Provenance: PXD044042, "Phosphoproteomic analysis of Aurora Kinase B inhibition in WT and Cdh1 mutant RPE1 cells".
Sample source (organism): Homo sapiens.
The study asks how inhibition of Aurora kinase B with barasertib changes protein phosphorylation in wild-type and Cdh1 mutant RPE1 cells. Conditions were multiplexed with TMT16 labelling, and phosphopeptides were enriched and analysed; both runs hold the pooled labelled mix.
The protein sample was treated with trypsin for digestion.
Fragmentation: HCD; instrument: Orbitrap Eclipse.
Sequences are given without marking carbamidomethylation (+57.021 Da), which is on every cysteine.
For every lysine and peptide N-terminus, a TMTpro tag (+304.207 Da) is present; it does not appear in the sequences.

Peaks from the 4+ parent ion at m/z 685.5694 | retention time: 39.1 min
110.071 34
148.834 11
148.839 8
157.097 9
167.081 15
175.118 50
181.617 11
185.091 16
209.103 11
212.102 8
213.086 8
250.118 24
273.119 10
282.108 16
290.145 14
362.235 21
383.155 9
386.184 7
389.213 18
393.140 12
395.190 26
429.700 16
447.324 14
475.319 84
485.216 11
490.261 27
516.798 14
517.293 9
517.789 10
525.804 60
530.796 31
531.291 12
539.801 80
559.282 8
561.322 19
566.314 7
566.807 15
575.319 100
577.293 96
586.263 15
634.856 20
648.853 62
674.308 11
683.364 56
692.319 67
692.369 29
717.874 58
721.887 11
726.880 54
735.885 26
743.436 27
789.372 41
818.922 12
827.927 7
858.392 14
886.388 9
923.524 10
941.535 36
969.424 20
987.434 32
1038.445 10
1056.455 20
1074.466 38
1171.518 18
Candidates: {"GLPNGPTHAFSSPSES[+79.9663]PDSTVDR": "confident, 99%"}
Chemical formula: C107[13C]7H177N30[15N]2O44P; Error: -0.9 ppm; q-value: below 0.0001; Protein match: Ankyrin repeat domain-containing protein 50 (ANKRD50, Q9ULJ7); Species: Homo sapiens; Order not shown by the fragments: P3-G5, P6-T7, P13-S14, E15-S16
Assigned peaks:
110.071 34 Imm-H
148.834 11 n/a
148.839 8 n/a
157.097 9 int SP-CO
167.081 15 int SP-H2O
175.118 50 y1
181.617 11 n/a
185.091 16 int SP
209.103 11 int HA
212.102 8 int PN
213.086 8 int PD
250.118 24 n/a
273.119 10 y2-NH3
282.108 16 n/a
290.145 14 y2
362.235 21 b1
383.155 9 n/a
386.184 7 y7-H2O++
389.213 18 y3
393.140 12 n/a
395.190 26 y7++
429.700 16 y8-H3PO4++
447.324 14 a2
475.319 84 b2
485.216 11 n/a
490.261 27 y4
516.798 14 n/a
517.293 9 n/a
517.789 10 n/a
525.804 60 n/a
530.796 31 b8-H2O++
531.291 12 b8-NH3++
539.801 80 b8++
559.282 8 y5-H2O
561.322 19 n/a
566.314 7 b9-H2O++
566.807 15 b9-NH3++
575.319 100 b9++
577.293 96 y5
586.263 15 y11-H3PO4++
634.856 20 n/a
648.853 62 b10++
674.308 11 y6-H2O
683.364 56 b11-H2O++
692.319 67 y6
692.369 29 b11++
717.874 58 n/a
721.887 11 n/a
726.880 54 b12-H2O++
735.885 26 b12++
743.436 27 b5
789.372 41 y7
818.922 12 b14-H2O++
827.927 7 b14++
858.392 14 y8-H3PO4
886.388 9 n/a
923.524 10 b7-H2O
941.535 36 b7
969.424 20 n/a
987.434 32 y9-H3PO4
1038.445 10 n/a
1056.455 20 n/a
1074.466 38 y10-H3PO4
1171.518 18 y11-H3PO4